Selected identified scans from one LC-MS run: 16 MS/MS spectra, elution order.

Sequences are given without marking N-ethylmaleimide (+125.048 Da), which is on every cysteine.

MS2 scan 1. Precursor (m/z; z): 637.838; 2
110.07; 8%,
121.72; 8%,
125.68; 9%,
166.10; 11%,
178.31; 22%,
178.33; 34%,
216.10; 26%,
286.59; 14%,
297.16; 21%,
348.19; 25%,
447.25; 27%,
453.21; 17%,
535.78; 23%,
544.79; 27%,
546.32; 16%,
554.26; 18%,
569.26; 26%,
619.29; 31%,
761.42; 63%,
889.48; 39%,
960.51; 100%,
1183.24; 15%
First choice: VSQAQSQVVNSK (almost certain)
Calculated monoisotopic mass: 1273.6626 Da; Cleavages seen: 7 of 11; Residues whose order the peaks leave open: V1-S2, S6-Q7, N10-K12
Fragment assignments: y9 at 960.51; y7 at 761.42; y8 at 889.48; y4 at 447.25; y10(2+) at 544.79; int SQ at 216.10; y3 at 348.19; y10-H2O(2+) at 535.78; b3-H2O at 297.16; y5 at 546.32

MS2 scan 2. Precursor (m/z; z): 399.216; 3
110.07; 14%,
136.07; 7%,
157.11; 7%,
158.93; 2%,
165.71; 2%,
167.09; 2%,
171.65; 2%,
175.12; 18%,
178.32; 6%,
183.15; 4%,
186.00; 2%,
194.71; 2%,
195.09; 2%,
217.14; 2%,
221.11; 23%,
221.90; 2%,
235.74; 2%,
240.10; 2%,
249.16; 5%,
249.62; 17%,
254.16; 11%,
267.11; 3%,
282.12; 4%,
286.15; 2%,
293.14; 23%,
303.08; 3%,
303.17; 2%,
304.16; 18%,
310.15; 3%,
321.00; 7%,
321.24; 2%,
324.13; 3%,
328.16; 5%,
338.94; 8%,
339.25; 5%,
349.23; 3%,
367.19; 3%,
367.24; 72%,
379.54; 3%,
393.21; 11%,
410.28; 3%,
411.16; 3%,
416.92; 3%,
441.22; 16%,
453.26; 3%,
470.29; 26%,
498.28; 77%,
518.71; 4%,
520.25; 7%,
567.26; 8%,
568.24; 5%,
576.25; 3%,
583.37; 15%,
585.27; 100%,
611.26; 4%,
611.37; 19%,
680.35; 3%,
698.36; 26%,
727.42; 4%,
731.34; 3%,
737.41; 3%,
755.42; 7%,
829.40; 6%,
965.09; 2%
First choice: RPLMLSGHER (almost certain)
Calculated monoisotopic mass: 1194.6292 Da; Cleavages seen: 8 of 9; Residues whose order the peaks leave open: R1-P2
Fragment assignments: y5 at 585.27; b4 at 498.28; b3 at 367.24; a4 at 470.29; y6 at 698.36; y3(2+) at 221.11; y5(2+) at 293.14; b5 at 611.37; y1 at 175.12; y2 at 304.16; y4(2+) at 249.62; y3 at 441.22; a5 at 583.37; imm H at 110.07; prec-H2O(3+) at 393.21; b2 at 254.16; y5-H2O at 567.26; b7 at 755.42; y1-H2O at 157.11; y7 at 829.40; a3 at 339.25; y5-NH3 at 568.24; a7 at 727.42; int SGH at 282.12; y6-H2O at 680.35; b3-H2O at 349.23; int SGHE at 411.16; int GHE at 324.13; b7-H2O at 737.41; int HE at 267.11; int GH at 195.09; y2-H2O at 286.15; int GH-CO at 167.09

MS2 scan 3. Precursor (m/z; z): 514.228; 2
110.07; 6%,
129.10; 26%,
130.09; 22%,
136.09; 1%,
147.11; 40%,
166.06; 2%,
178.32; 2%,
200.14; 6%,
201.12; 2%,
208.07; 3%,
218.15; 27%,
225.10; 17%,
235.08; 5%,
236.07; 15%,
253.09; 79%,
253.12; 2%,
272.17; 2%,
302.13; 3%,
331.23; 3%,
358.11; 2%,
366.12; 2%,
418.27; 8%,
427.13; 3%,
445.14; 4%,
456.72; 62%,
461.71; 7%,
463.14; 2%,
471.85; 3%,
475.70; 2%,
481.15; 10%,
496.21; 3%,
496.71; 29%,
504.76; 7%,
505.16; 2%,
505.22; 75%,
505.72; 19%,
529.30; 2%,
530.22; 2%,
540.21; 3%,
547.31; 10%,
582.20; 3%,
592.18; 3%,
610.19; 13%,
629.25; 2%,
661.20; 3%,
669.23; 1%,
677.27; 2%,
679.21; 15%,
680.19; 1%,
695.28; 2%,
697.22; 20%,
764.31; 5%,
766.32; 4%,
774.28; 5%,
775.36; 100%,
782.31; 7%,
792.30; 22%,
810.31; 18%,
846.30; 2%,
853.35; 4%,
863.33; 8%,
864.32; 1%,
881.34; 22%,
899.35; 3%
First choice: DHCESLAK (almost certain)
Calculated monoisotopic mass: 1026.4440 Da; Cleavages seen: 7 of 7; Residues whose order the peaks leave open: none
Fragment assignments: y6 at 775.36; b2 at 253.09; prec-H2O(2+) at 505.22; y7(2+) at 456.72; y1 at 147.11; y2 at 218.15; y1-H2O at 129.10; y1-NH3 at 130.09; b7 at 881.34; b6-H2O at 792.30; b5 at 697.22; prec-NH3(2+) at 505.72; b6 at 810.31; a2 at 225.10; b5-H2O at 679.21; b4 at 610.19; y5 at 547.31; b3 at 481.15; b7-H2O at 863.33; y4 at 418.27; a6 at 782.31; imm H at 110.07; y2-H2O at 200.14; b2-H2O at 235.08; int CES at 445.14; a7 at 853.35; int CES-H2O at 427.13; b4-H2O at 592.18; y3 at 331.23; int CE at 358.11; int HC at 366.12; b3-H2O at 463.14; y2-NH3 at 201.12; y5-H2O at 529.30; a5 at 669.23

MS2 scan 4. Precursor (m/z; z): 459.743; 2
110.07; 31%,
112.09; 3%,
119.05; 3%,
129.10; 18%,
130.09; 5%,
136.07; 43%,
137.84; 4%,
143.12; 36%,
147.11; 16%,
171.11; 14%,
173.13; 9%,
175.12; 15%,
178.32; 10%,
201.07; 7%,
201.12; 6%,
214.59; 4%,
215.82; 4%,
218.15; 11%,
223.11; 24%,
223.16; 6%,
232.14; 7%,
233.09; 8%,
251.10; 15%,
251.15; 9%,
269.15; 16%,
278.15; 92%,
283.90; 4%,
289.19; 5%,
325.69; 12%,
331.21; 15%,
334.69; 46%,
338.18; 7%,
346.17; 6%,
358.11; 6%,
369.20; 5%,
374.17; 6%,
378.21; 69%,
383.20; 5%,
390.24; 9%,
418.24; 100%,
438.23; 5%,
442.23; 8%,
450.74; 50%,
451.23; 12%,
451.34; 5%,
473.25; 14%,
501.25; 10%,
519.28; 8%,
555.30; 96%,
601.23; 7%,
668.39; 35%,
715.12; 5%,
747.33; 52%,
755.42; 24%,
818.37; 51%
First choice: YSLHSVGR (almost certain)
Calculated monoisotopic mass: 917.4719 Da; Cleavages seen: 7 of 7; Residues whose order the peaks leave open: none
Fragment assignments: y4 at 418.24; y5 at 555.30; y5(2+) at 278.15; y7(2+) at 378.21; prec-H2O(2+) at 450.74; y6(2+) at 334.69; imm Y at 136.07; y6 at 668.39; imm H at 110.07; y7 at 755.42; a2 at 223.11; y5-H2O(2+) at 269.15; y1 at 175.12; b2 at 251.10; y3 at 331.21; a4 at 473.25; prec-NH3(2+) at 451.23; y6-H2O(2+) at 325.69; b4 at 501.25; int SL-CO at 173.13; int LH at 251.15; b2-H2O at 233.09; int SLH at 338.18; y2 at 232.14; int LH-CO at 223.16; b3-H2O at 346.17; int SL at 201.12; y7-H2O(2+) at 369.20; imm R-NH3 at 112.09

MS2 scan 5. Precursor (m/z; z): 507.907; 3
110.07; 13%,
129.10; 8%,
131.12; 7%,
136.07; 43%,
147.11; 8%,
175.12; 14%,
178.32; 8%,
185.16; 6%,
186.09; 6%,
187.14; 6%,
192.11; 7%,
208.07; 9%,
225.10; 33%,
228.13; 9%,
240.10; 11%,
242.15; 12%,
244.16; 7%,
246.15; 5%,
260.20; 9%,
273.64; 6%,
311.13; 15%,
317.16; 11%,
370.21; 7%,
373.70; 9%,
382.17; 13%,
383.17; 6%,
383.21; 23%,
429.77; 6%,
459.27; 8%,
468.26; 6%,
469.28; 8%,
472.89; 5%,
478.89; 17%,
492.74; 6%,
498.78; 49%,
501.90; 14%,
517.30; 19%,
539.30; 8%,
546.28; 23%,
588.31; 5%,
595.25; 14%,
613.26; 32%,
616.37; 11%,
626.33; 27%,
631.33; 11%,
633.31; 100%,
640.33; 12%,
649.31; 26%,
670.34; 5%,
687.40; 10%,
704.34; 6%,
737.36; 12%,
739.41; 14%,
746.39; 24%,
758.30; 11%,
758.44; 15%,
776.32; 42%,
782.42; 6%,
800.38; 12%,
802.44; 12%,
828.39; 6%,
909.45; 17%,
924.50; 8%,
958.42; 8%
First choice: SHSATEYISYHAR (almost certain)
Calculated monoisotopic mass: 1520.7008 Da; Cleavages seen: 10 of 12; Residues whose order the peaks leave open: S3-A4, T5-E6
Fragment assignments: y5 at 633.31; imm Y at 136.07; b7 at 776.32; b2 at 225.10; b6 at 613.26; y11(2+) at 649.31; y6 at 746.39; y4 at 546.28; y3 at 383.21; y7 at 909.45; y12(3+) at 478.89; b6-H2O at 595.25; prec-H2O(3+) at 501.90; y1 at 175.12; imm H at 110.07; y5(2+) at 317.16; b7-H2O at 758.30; y6(2+) at 373.70; b9-H2O at 958.42; y3(2+) at 192.11; y4(2+) at 273.64; b4 at 383.17; y2 at 246.15

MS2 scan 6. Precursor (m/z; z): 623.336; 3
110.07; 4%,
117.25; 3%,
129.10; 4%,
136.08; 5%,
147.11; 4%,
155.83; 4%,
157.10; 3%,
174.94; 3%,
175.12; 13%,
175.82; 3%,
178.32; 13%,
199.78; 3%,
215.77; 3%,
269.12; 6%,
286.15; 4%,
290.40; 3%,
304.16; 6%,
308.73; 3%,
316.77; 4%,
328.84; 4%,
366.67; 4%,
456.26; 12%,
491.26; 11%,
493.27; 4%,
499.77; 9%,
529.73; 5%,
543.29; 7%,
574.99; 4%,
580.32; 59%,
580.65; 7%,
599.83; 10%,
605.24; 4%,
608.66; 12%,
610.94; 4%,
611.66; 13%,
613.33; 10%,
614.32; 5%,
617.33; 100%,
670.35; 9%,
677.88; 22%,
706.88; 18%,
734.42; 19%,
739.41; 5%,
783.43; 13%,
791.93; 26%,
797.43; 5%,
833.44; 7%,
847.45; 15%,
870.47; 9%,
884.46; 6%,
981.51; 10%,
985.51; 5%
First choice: ERDLGVLSPSTTRPPSR (almost certain)
Calculated monoisotopic mass: 1866.9912 Da; Cleavages seen: 9 of 16; Residues whose order the peaks leave open: G5-V6, P9-R13, P14-S16
Fragment assignments: prec-H2O(3+) at 617.33; y16(3+) at 580.32; y15(2+) at 791.93; y13(2+) at 677.88; y14(2+) at 734.42; b13(2+) at 706.88; b16(2+) at 847.45; y1 at 175.12; b7 at 783.43; y4 at 456.26; y9-NH3(2+) at 491.26; y11(2+) at 599.83; y9-NH3 at 981.51; b8 at 870.47; y9(2+) at 499.77; b6 at 670.35; y10(2+) at 543.29; b2-NH3 at 269.12; y8-NH3 at 884.46; y7-NH3 at 797.43; b2 at 286.15; int GV-CO at 129.10; int GV at 157.10

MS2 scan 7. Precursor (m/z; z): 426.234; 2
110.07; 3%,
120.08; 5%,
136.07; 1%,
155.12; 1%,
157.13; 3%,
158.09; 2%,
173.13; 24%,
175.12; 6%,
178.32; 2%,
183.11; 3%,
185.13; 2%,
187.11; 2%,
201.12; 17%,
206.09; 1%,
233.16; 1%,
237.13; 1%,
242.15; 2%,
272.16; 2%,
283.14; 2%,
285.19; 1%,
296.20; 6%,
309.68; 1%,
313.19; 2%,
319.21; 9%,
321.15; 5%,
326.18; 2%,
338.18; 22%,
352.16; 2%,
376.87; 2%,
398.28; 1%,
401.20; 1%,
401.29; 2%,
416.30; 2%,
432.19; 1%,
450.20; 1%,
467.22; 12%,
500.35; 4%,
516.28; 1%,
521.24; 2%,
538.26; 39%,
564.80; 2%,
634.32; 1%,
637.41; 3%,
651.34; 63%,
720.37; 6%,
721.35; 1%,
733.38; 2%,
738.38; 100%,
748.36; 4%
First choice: ISLAEYR (almost certain)
Calculated monoisotopic mass: 850.4549 Da; Cleavages seen: 6 of 6; Residues whose order the peaks leave open: none
Fragment assignments: y6 at 738.38; y5 at 651.34; y4 at 538.26; a2 at 173.13; y2 at 338.18; b2 at 201.12; y3 at 467.22; y1 at 175.12; y6-H2O at 720.37; b3-H2O at 296.20; y2-NH3 at 321.15; b2-H2O at 183.11; int LA-CO at 157.13; y1-NH3 at 158.09; int LA at 185.13; y5(2+) at 326.18; int SLA at 272.16; y4-NH3 at 521.24; int SLAE at 401.20; imm Y at 136.07; y5-NH3 at 634.32; y6-NH3 at 721.35; y3-NH3 at 450.20

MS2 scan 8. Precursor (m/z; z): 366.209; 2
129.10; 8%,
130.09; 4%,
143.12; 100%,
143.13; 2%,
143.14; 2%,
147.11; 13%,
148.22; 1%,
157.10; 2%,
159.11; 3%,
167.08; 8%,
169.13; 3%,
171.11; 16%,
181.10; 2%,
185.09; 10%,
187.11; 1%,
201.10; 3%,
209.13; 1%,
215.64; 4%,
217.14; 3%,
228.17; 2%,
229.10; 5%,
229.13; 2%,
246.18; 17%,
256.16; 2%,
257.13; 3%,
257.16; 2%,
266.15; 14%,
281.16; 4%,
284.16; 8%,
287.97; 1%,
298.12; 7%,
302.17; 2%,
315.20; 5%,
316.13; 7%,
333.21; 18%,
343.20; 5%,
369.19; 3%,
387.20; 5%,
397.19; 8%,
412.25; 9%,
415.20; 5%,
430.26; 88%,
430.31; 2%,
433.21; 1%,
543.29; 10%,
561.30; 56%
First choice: GLMPSVK (almost certain)
Calculated monoisotopic mass: 730.4047 Da; Cleavages seen: 5 of 6; Residues whose order the peaks leave open: G1-L2
Fragment assignments: a2 at 143.12; y4 at 430.26; y5 at 561.30; y3 at 333.21; y2 at 246.18; b2 at 171.11; int PSV-H2O at 266.15; y1 at 147.11; y5-H2O at 543.29; int PS at 185.09; y4-H2O at 412.25; int PSV at 284.16; int PS-H2O at 167.08; y1-H2O at 129.10; int MPS-H2O at 298.12; int MPS at 316.13; int MPSV at 415.20; y3-H2O at 315.20; int MP at 229.10; y4(2+) at 215.64; y1-NH3 at 130.09; y5(2+) at 281.16; int MP-CO at 201.10; int SV-CO at 159.11; y2-H2O at 228.17; int PS-CO at 157.10; int SV at 187.11

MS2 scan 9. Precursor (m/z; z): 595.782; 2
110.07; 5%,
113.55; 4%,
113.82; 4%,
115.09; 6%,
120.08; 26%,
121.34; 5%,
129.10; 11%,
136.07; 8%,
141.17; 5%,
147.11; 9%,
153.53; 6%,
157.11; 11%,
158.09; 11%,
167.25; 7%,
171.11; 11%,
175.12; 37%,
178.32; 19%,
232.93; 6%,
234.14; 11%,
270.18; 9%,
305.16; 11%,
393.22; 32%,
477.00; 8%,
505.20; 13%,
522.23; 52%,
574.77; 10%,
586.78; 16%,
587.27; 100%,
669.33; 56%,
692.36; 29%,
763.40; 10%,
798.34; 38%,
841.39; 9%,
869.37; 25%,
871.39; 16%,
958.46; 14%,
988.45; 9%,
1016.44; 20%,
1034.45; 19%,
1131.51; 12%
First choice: RYSDFEAFR (almost certain)
Calculated monoisotopic mass: 1189.5516 Da; Cleavages seen: 6 of 8; Residues whose order the peaks leave open: S3-D4, F5-E6
Fragment assignments: prec-NH3(2+) at 587.27; y5 at 669.33; b4 at 522.23; b6 at 798.34; y1 at 175.12; y3 at 393.22; imm F at 120.08; b7 at 869.37; b8 at 1016.44; y8 at 1034.45; prec-H2O(2+) at 586.78; y7 at 871.39; b4-NH3 at 505.20; y1-NH3 at 158.09; y2-NH3 at 305.16; y1-H2O at 157.11; a8 at 988.45; imm Y at 136.07

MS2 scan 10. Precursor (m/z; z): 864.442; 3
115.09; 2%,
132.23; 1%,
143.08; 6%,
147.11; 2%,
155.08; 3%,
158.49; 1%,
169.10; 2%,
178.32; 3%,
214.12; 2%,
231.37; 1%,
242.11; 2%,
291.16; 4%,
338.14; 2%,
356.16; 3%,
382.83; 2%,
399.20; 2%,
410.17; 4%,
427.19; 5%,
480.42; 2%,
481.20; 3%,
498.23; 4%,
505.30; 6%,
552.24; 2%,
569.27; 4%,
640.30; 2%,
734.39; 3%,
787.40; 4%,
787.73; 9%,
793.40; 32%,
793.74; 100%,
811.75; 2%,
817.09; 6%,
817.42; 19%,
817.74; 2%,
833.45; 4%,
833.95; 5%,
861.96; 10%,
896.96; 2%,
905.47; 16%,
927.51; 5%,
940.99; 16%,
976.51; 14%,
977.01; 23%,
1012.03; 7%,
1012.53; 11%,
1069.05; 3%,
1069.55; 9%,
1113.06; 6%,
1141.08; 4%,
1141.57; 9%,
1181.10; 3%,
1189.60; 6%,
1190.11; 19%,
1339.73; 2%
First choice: AAAPGSNAAASGPTGAAGQRPPLDTIGSK (almost certain)
Calculated monoisotopic mass: 2590.3099 Da; Cleavages seen: 16 of 28; Residues whose order the peaks leave open: G5-S6, P13-T14, G15-A16, A17-R20, P21-D24, T25-I26, G27-S28
Fragment assignments: y26(3+) at 793.40; y21(2+) 13C at 977.01; y20(2+) at 940.99; y19(2+) at 905.47; y21(2+) at 976.51; y22(2+) 13C at 1012.53; y18(2+) at 861.96; y25(2+) 13C at 1141.57; y22(2+) at 1012.03; y5 at 505.30; y27(3+) at 817.09; y26(2+) at 1189.60; b2 at 143.08; y17(2+) 13C at 833.95; int PGSNA at 427.19; y9 at 927.51; y3 at 291.16; y25(2+) at 1141.08; b7 at 569.27; int PGSNAA at 498.23; y17(2+) at 833.45; y26-NH3(2+) at 1181.10; y23(2+) at 1069.05; int PGSN at 356.16; y15(2+) at 734.39; a2 at 115.09; b7-NH3 at 552.24; y19-NH3(2+) at 896.96; int PGS at 242.11; b8 at 640.30; y13 at 1339.73; b3 at 214.12; y1 at 147.11

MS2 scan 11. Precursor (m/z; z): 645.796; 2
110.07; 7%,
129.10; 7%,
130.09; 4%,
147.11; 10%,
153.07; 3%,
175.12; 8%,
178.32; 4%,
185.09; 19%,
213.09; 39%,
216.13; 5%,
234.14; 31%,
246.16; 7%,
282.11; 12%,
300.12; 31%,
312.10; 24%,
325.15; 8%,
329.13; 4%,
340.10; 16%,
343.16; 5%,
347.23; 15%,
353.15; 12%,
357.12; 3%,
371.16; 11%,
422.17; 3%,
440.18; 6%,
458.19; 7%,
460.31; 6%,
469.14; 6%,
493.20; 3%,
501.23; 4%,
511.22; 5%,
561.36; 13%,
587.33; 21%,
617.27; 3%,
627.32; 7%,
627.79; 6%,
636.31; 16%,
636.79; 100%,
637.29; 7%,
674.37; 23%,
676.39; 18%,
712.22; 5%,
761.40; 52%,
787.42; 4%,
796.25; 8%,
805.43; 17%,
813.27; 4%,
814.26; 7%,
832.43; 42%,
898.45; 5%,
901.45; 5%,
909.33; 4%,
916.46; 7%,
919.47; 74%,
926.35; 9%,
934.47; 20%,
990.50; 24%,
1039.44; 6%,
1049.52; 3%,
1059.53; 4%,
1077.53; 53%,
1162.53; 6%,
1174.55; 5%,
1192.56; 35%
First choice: QCEEDTLLSK (almost certain)
Calculated monoisotopic mass: 1289.5809 Da; Cleavages seen: 9 of 9; Residues whose order the peaks leave open: none
Fragment assignments: prec-H2O(2+) at 636.79; y2 at 234.14; y8 at 934.47; y6 at 676.39; y7 at 805.43; b2-NH3 at 340.10; y3 at 347.23; y5 at 561.36; y1 at 147.11; b7-H2O at 926.35; prec-NH3(2+) at 637.29; y8-H2O at 916.46; b6-NH3 at 814.26; y1-H2O at 129.10; b8-H2O at 1039.44; b3-NH3 at 469.14; y9 at 1162.53; y4 at 460.31; b5-H2O at 712.22; y2-H2O at 216.13; a2 at 329.13; y7-H2O at 787.42; b6-H2O at 813.27; y1-NH3 at 130.09; b2 at 357.12

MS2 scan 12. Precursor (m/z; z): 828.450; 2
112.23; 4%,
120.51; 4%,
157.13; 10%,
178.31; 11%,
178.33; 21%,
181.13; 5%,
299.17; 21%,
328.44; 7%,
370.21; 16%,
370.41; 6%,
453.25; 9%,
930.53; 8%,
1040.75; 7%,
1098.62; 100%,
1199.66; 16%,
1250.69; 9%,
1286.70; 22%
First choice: AINASTPASAVVEVQAK (highly likely)
Calculated monoisotopic mass: 1654.8890 Da; Cleavages seen: 5 of 16; Residues whose order the peaks leave open: A1-N3, P7-A8, S9-K17
Fragment assignments: y11 at 1098.62; y13 at 1286.70; b3 at 299.17; b4 at 370.21; y12 at 1199.66; a2 at 157.13; y9 at 930.53

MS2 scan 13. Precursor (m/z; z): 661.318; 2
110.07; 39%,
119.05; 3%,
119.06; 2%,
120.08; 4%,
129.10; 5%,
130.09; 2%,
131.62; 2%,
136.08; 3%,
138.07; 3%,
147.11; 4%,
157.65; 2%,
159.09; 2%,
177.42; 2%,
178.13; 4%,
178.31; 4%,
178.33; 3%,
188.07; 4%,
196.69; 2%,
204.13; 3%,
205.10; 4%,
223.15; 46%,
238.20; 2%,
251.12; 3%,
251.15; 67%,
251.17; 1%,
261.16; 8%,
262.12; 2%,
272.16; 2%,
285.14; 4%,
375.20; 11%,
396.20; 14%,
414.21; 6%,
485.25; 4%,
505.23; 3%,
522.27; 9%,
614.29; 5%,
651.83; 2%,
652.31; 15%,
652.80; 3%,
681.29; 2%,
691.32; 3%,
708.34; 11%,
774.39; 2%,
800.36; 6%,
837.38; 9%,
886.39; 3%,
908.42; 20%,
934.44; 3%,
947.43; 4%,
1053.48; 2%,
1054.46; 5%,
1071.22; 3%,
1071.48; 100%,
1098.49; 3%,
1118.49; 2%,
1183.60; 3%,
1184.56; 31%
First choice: HLYAEWFNGGK (almost certain)
Calculated monoisotopic mass: 1320.6251 Da; Cleavages seen: 10 of 10; Residues whose order the peaks leave open: none
Fragment assignments: y9 at 1071.48; b2 at 251.15; a2 at 223.15; imm H at 110.07; y10 at 1184.56; y8 at 908.42; prec-H2O(2+) at 652.31; b3-H2O at 396.20; y4 at 375.20; y6 at 708.34; y5 at 522.27; y7 at 837.38; y3 at 261.16; b3 at 414.21; b6 at 800.36; b5 at 614.29; y1-H2O at 129.10; y9-NH3 at 1054.46; imm F at 120.08; b4 at 485.25; y1 at 147.11; b7 at 947.43; imm Y at 136.08; prec-NH3(2+) at 652.80; y2 at 204.13; y6-NH3 at 691.32; b9 at 1118.49; y9-H2O at 1053.48; imm W at 159.09; y1-NH3 at 130.09; int FN at 262.12

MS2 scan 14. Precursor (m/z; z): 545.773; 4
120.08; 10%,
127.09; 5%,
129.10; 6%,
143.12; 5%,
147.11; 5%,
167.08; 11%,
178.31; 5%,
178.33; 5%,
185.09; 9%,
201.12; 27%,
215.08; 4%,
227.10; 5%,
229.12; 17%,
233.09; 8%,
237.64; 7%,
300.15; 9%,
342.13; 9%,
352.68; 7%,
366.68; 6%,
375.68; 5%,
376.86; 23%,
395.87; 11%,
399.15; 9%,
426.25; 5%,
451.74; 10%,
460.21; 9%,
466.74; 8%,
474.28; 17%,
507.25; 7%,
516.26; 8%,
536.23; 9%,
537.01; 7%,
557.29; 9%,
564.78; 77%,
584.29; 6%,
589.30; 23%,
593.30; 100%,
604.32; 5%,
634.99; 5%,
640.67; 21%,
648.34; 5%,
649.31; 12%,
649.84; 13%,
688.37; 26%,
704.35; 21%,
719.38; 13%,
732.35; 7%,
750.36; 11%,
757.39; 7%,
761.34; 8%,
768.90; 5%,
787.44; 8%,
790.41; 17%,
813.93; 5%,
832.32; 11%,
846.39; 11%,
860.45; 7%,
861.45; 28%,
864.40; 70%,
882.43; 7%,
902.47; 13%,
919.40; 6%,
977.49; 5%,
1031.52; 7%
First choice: EMGVHLTNIGPEDVVDGNRK (almost certain)
Calculated monoisotopic mass: 2179.0692 Da; Cleavages seen: 13 of 19; Residues whose order the peaks leave open: E1-M2, G3-H5, T7-N8, G17-R19
Fragment assignments: y11(2+) at 593.30; y10(2+) at 564.78; b8-H2O at 864.40; y6 at 688.37; y5 at 589.30; y10(3+) at 376.86; y18(3+) at 640.67; y4 at 474.28; y12(2+) at 649.84; y8 at 902.47; b6-H2O at 649.31; b7-H2O at 750.36; y11(3+) at 395.87; y8(2+) at 451.74; int PED at 342.13; b5-H2O at 536.23; int GPED at 399.15; y9(2+) at 516.26; a2 at 233.09; y7 at 787.44; y14(2+) at 757.39; y4(2+) at 237.64; y9-H2O(2+) at 507.25; y9 at 1031.52; y1-H2O at 129.10; y11-H2O(2+) at 584.29; int PE at 227.10; b9-H2O at 977.49; b7-H2O(2+) at 375.68; y15(2+) at 813.93; y1 at 147.11

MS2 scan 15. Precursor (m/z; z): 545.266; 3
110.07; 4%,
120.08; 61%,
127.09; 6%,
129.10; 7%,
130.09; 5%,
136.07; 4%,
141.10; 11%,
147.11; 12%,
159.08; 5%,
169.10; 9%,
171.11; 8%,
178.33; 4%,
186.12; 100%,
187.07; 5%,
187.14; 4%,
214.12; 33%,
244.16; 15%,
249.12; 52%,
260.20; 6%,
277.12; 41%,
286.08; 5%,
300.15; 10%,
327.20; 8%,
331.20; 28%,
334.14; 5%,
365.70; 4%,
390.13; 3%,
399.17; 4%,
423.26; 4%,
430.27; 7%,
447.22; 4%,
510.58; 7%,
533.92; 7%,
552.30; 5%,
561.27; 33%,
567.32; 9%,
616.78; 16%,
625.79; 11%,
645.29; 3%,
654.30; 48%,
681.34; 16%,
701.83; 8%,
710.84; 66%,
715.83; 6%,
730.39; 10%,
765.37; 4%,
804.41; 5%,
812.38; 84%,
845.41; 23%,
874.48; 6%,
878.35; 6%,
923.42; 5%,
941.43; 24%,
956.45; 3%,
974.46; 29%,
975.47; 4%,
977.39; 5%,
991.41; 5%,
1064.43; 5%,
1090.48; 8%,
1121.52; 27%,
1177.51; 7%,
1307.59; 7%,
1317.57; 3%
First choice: NVLGEFEDYHVSPK (almost certain)
Calculated monoisotopic mass: 1632.7784 Da; Cleavages seen: 12 of 13; Residues whose order the peaks leave open: N1-V2
Fragment assignments: a2 at 186.12; y12(2+) at 710.84; imm F at 120.08; y11(2+) at 654.30; y9(2+) at 561.27; b2 at 214.12; y8 at 974.46; y3 at 331.20; y9 at 1121.52; y7 at 845.41; y10-H2O(2+) at 616.78; y2 at 244.16; y1 at 147.11; y10(2+) at 625.79; int LGE at 300.15; y6 at 730.39; y5 at 567.32; int LG at 171.11; b3 at 327.20; y12-H2O(2+) at 701.83; y4 at 430.27; y1-H2O at 129.10; y11 at 1307.59; int GE at 187.07; int GEF at 334.14; y1-NH3 at 130.09; int GE-CO at 159.08; int LGEF at 447.22; imm Y at 136.07; y6(2+) at 365.70; imm H at 110.07; y11-H2O(2+) at 645.29; y8-H2O at 956.45
Probably co-isolated: FEMEEYLK [z=2] - y2 at 260.20; b2 at 277.12; y3 at 423.26; y4 at 552.30; y5 at 681.34; y6 at 812.38; y7 at 941.43

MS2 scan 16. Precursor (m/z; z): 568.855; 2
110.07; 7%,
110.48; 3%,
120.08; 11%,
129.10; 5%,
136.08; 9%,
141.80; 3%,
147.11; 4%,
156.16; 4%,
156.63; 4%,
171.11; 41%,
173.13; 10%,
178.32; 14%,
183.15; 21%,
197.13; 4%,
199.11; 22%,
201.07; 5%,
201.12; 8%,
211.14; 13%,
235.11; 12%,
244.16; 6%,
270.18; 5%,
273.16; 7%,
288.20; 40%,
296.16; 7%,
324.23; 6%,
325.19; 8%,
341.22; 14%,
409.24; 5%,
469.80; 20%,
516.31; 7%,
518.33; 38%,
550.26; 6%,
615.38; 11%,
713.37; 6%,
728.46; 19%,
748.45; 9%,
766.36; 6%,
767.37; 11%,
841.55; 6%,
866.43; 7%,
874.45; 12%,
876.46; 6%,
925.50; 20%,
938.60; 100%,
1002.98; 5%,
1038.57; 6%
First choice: TPPILVLDIR (almost certain)
Calculated monoisotopic mass: 1135.6965 Da; Cleavages seen: 7 of 9; Residues whose order the peaks leave open: L7-D8, I9-R10
Fragment assignments: y8 at 938.60; a2 at 171.11; y2 at 288.20; y9(2+) at 518.33; b2 at 199.11; int PI-CO at 183.15; y8(2+) at 469.80; y6 at 728.46; int PI at 211.14; y5 at 615.38; y4 at 516.31; b3 at 296.16; y7 at 841.55; int PIL at 324.23; b4 at 409.24

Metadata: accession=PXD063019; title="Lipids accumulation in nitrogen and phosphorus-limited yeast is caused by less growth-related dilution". Species listed for the study: Yarrowia lipolytica and Rhodotorula toruloides. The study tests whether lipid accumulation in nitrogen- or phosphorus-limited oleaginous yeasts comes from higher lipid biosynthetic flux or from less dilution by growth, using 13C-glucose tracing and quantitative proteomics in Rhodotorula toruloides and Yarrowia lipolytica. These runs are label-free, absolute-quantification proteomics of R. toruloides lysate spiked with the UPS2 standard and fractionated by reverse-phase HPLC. Recorded for this sample: strain: IFO0880; material: cells; method: label-free data-dependent acquisition, Orbitrap Fusion Lumos. Protein cleavage by trypsin. The spectra were recorded with HCD fragmentation.